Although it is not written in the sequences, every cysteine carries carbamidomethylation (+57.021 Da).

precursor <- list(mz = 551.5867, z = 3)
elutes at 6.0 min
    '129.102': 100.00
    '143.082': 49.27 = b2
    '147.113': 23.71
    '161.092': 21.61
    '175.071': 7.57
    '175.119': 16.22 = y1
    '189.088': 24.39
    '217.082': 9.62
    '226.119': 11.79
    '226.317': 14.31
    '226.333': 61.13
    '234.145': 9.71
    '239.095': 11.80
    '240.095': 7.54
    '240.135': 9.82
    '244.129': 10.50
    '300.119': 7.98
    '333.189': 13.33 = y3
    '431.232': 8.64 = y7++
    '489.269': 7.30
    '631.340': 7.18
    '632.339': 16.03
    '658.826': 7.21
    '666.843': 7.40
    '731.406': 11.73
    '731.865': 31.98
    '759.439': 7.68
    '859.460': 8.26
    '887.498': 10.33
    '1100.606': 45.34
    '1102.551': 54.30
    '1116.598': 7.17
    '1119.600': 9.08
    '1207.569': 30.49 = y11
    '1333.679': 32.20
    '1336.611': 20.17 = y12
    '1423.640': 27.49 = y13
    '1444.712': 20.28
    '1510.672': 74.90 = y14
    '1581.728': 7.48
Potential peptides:
1. AASSESSGDREKDSAR, 0.99
Mods: none
Chemical formula: C62H105N23O30
Calculated mass: 1651.7398 Da
Precursor error: -0.9 ppm
Explained intensity: 28%
Protein match: Splicing factor 3b, subunit 2 (Predicted), isoform CRA_a (Sf3b2, A6HZ38)
Location: 324-339
Precursor neutral mass: 1651.738 Da

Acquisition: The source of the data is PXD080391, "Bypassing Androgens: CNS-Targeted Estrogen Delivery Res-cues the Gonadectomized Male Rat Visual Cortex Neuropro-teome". The sample is from Rattus norvegicus. The sample: strain: Brown Norway; material: visual cortex; treatment: orchiectomy. Protein digestion was performed with trypsin. Mass spectrometer used: Orbitrap Exploris 480.